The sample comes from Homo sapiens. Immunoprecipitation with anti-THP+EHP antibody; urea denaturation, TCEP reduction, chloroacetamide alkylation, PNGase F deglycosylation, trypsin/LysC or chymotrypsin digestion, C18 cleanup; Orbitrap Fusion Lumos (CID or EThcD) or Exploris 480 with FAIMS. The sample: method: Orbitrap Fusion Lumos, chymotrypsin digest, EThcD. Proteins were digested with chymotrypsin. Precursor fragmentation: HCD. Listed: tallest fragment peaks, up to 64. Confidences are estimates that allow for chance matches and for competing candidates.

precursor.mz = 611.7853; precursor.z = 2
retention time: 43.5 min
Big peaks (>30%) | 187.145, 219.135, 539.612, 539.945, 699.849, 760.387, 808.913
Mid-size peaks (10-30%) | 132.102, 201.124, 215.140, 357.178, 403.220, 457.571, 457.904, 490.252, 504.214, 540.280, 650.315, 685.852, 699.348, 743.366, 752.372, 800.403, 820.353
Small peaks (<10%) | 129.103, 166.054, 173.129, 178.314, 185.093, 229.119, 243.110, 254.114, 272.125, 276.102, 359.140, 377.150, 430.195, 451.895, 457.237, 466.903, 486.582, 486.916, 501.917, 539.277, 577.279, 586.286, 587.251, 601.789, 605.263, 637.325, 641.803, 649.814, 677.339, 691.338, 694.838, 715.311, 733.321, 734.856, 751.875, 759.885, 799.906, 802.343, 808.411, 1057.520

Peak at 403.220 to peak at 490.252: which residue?
That is a gap of 87.032, so it matches serine (S) (residue mass 87.032).

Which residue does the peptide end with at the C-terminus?
Leucine or isoleucine (L/I).

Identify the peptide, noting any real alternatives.
DIQM(+15.99)TQSPSSL, 99%

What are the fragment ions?
y1 (132.102) | a2 (201.124) | y2 (219.135) | b2 (229.119) | int. SPS-H2O (254.114) | int. SPS (272.125) | b3 (357.178) | int. QM(+15.99)T-H2O (359.140) | int. QM(+15.99)T (377.150) | y4 (403.220) | y5 (490.252) | b4 (504.214) | b5-H2O (587.251) | b5 (605.263) | b6-H2O (715.311) | b6 (733.321) | b7-H2O (802.343) | b7 (820.353)